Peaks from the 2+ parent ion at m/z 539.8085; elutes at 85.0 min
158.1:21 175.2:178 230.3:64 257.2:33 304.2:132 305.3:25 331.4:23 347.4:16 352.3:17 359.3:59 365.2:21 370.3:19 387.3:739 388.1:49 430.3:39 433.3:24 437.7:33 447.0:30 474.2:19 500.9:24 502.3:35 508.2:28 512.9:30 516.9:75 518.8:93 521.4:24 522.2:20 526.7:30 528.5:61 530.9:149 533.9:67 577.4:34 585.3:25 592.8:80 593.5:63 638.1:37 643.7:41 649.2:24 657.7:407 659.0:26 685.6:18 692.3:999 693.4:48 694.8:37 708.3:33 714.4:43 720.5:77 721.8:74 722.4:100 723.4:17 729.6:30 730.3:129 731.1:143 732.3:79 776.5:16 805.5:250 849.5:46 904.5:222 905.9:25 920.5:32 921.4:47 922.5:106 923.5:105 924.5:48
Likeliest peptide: [TMT6plex]-EAFDIVR
Est. probability: 99%
Precursor error: +0.3 ppm
Peak assignments: 158.1 -> y1-17; 175.2 -> y1; 257.2 -> y2-17; 331.4 -> a1; 359.3 -> b1; 370.3 -> y3-17; 387.3 -> y3; 430.3 -> b2; 502.3 -> y4; 530.9 -> p-18^2+; 577.4 -> b3; 692.3 -> b4; 693.4 -> b4 iso1; 720.5 -> y6; 805.5 -> b5; 904.5 -> b6

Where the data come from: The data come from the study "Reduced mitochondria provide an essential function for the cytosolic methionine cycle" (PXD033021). Taxon: Paratrimastix pyriformis. Recorded for this sample: material: cells; tmt channels: differential centrifugation subcellular fractions (LOPIT). Cleaved with trypsin. The instrument was Orbitrap Fusion, and the fragmentation method was CID. The fragment scans are low resolution (about ±0.5 m/z).